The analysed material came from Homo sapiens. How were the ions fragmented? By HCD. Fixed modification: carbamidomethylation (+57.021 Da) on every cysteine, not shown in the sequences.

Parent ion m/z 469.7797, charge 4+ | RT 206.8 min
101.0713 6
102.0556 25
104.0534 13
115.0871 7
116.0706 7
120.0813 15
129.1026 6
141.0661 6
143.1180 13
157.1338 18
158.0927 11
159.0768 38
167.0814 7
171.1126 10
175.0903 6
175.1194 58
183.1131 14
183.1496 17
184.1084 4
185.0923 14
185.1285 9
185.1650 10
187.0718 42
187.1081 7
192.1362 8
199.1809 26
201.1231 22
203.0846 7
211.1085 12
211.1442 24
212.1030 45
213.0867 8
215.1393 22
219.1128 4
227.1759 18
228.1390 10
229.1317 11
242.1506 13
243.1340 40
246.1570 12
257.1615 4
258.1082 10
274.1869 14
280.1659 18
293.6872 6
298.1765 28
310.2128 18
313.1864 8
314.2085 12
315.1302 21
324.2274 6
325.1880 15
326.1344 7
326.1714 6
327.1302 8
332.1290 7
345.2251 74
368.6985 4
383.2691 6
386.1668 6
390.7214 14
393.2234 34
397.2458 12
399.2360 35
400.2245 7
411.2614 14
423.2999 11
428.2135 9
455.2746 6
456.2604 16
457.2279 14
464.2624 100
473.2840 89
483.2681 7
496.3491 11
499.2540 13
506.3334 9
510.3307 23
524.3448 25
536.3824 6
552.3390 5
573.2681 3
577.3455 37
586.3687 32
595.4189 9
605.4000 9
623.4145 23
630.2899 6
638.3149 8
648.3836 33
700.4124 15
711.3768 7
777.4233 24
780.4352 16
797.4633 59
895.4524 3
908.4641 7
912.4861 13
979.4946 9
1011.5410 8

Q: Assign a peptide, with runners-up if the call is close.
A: LLSPLVLEVDPNIQAVR
Assignment confidence: 99%

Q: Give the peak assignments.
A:
175.1194: y1 +R
274.1869: y2 +V
345.2251: y3 +A
473.2840: y4 +Q
586.3687: y5 +I
293.6872: y5++
700.4124: y6 +N
797.4633: y7 +P
399.2360: y7++
912.4861: y8 +D
227.1759: b2 +LL
314.2085: b3 +S
411.2614: b4 +P
524.3448: b5 +L
623.4145: b6 +V
158.0927: y1-NH3
257.1615: y2-NH3
455.2746: y4-H2O
456.2604: y4-NH3
780.4352: y7-NH3
390.7214: y7-NH3++
506.3334: b5-H2O
605.4000: b6-H2O
199.1809: a2
383.2691: a4
496.3491: a5
595.4189: a6
280.1659: internal LSP-H2O
298.1765: internal LSP
310.2128: internal PLV
313.1864: internal IQA
325.1880: internal PNI
327.1302: internal DPN
397.2458: internal SPLV
423.2999: internal PLVL
457.2279: internal LEVD
552.3390: internal PLVLE
101.0713: Q immonium
102.0556: E immonium
Apparently also in the isolation window: DAAGIAMEAIAFAR, charge 3, m/z 469.58; its peaks: b2 187.0718, y2 246.1570, b3 258.1082, b4 315.1302, y3 393.2234, b5 428.2135, y4 464.2624, b6 499.2540, y5 577.3455, b7 630.2899, y6 648.3836, y7 777.4233, y8 908.4641